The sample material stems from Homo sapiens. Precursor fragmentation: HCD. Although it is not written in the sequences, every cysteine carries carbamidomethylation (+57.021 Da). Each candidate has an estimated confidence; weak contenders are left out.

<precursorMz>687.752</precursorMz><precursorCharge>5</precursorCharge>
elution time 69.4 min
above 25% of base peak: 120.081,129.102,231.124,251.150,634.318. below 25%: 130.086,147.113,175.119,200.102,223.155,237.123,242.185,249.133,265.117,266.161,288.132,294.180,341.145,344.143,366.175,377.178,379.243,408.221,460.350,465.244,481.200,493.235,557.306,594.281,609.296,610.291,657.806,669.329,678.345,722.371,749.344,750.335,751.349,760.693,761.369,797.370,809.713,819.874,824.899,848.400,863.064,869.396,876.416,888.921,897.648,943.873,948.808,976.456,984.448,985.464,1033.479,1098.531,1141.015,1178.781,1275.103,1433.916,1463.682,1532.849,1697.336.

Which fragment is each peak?
120.081 is Imm-F, 129.102 is y(1)-H2O, 130.086 is y(1)-NH3, 147.113 is y(1), 200.102 is int. AQ, 223.155 is int. HL-CO, 242.185 is int. LK, 249.133 is b(2)-NH3, 251.150 is int. HL, 266.161 is b(2), 294.180 is y(2), 344.143 is int. LDD, 366.175 is y(6)-H2O^2+, 377.178 is int. GTFA, 379.243 is b(3), 408.221 is y(3), 465.244 is int. LHVD, 481.200 is int. HLDD, 493.235 is y(8)^2+, 609.296 is b(5), 634.318 is y(5), 669.329 is b(12)-NH3^2+, 722.371 is b(6), 749.344 is y(6), 751.349 is y(12)^2+, 760.693 is y(19)^3+, 809.713 is y(20)^3+, 819.874 is y(13)^2+, 848.400 is y(7), 876.416 is y(14)^2+, 984.448 is y(16)^2+, 985.464 is y(8), 1098.531 is y(9)

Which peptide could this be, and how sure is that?
1. KHLDDLKGTFAQLSELHCDKLHVDPENFK: firm

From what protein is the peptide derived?
Hemoglobin subunit gamma-2 (HBG2, P69892), residues 77 to 105 (other genes whose proteins hold it: 1).